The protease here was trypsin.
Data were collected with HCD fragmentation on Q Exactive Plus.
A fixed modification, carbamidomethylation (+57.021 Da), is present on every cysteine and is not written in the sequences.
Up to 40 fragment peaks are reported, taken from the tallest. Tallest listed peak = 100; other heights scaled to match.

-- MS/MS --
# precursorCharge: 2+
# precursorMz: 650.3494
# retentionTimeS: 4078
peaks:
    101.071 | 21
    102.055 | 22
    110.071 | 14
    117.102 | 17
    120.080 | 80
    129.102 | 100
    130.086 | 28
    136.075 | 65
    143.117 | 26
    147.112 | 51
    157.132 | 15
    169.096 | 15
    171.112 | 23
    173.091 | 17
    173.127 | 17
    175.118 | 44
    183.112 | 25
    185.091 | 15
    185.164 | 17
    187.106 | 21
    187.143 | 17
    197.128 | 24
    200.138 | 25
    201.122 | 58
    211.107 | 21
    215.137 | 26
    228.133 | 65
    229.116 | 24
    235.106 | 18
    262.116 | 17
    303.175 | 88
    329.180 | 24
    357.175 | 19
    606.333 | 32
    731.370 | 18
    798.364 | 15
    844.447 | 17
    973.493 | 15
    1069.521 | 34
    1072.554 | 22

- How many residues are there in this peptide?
  Residue count: 11.

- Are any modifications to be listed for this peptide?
  Nope.

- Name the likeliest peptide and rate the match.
  VQVELAEIDQR
Est. probability: 99%

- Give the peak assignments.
    101.071 immonium Q
  102.055 immonium E
  175.118 y1
  200.138 a2
  211.107 b2-NH3
  228.133 b2
  303.175 y2
  357.175 QVE internal
  731.370 y6
  844.447 y7
  973.493 y8
  1072.554 y9